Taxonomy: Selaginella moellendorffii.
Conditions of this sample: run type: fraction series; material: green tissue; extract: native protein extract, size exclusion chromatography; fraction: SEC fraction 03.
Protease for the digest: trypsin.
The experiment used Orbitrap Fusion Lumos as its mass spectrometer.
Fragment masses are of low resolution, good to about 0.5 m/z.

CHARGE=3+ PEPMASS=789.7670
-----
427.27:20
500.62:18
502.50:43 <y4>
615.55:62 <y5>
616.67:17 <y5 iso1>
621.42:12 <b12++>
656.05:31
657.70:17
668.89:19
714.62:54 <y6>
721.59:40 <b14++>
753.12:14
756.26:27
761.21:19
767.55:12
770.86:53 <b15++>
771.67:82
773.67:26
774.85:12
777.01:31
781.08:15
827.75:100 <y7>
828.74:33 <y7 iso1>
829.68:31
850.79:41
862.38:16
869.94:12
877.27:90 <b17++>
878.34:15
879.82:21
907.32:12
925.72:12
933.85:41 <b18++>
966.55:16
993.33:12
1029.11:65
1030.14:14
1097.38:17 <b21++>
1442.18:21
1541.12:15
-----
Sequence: VLVPVADGTEEMEAVIVIDVLR (prob. 60%)
Measured neutral mass: 2366.279 Da